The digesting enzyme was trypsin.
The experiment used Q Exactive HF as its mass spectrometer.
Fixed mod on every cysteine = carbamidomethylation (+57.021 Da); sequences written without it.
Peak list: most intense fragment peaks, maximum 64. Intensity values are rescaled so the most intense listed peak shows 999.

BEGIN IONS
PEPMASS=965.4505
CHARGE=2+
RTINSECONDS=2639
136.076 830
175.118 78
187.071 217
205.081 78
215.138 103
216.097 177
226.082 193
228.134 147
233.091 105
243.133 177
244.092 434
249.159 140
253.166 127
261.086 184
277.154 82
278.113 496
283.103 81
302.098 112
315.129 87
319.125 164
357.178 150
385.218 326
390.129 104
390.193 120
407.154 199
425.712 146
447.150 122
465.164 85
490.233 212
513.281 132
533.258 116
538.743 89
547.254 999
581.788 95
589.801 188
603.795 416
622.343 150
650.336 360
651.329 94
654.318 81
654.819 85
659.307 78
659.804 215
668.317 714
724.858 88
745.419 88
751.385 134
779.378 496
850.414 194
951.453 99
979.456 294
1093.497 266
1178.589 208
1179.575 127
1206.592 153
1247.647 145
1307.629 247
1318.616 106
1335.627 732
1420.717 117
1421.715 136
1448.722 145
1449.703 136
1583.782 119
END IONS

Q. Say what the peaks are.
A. {"imm Y": 136.076, "y2-H2O": 187.071, "y2": 205.081, "internal-LE-CO": 215.138, "internal-DQ-CO": 216.097, "internal-NL": 228.134, "internal-LE": 243.133, "internal-DQ": 244.092, "internal-IY-CO": 249.159, "b2-NH3": 253.166, "internal-IY": 277.154, "internal-YN": 278.113, "y3-NH3": 302.098, "internal-AEN": 315.129, "y3": 319.125, "internal-ENL": 357.178, "b3": 385.218, "internal-YNE": 407.154, "y4-NH3": 465.164, "b8++": 490.233, "b4": 513.281, "b9-NH3++": 538.743, "b9++": 547.254, "b10++": 603.795, "a5": 622.343, "b5": 650.336, "b11-H2O++": 659.307, "b11-NH3++": 659.804, "b11++": 668.317, "b12++": 724.858, "a6": 751.385, "b6": 779.378, "b7": 850.414, "b8": 979.456, "b9": 1093.497, "a10": 1178.589, "b10": 1206.592, "a11": 1307.629, "b11": 1335.627, "a12": 1420.717, "a12 13C": 1421.715, "b12": 1448.722}

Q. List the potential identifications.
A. IRDQHEAENLEIYNEG
Confidence in the match: 99%

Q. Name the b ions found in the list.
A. b3, b4, b5, b6, b7, b8, b9, b10, b11 and b12.

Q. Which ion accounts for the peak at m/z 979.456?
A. m/z: 979.456 | Ion: b8 | Description: the first 8 residues (IRDQHEAE), charge 1+

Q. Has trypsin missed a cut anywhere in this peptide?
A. 1, after R2.